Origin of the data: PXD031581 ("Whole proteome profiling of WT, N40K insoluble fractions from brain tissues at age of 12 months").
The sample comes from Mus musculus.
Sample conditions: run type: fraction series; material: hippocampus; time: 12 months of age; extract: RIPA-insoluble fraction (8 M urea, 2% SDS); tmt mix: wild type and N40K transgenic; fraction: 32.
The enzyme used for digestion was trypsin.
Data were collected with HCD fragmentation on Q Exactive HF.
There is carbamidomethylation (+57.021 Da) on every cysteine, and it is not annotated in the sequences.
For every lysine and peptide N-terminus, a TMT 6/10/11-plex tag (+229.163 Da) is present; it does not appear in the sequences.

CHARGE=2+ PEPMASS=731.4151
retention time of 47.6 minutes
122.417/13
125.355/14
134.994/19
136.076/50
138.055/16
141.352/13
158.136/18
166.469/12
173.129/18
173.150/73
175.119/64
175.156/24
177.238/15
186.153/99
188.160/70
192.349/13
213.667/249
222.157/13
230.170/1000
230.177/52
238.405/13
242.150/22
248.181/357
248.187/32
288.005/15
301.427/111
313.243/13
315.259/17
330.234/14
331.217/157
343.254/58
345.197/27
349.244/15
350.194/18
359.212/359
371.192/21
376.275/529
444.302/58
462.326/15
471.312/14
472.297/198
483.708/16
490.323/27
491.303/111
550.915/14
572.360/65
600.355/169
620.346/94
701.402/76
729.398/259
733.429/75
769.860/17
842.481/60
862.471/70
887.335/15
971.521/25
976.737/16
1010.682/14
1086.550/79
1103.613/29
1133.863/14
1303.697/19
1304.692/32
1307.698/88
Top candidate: EIQELEDK (40%); else EIQEELDK (35%)
Identified fragments, taking the likeliest candidate: 230.170 [tag ion] | 376.275 [y(1)] | 359.212 [b(1)] | 729.398 [b(4)] | 472.297 [b(2)] | 600.355 [b(3)] | 331.217 [a(1)] | 491.303 [y(2)] | 620.346 [y(3)] | 1086.550 [b(7)] | 701.402 [a(4)] | 733.429 [y(4)] | 862.471 [y(5)] | 572.360 [a(3)] | 842.481 [b(5)] | 444.302 [a(2)] | 1103.613 [y(7)] | 971.521 [b(6)] | 242.150 [internal IQ] | 371.192 [internal IQE]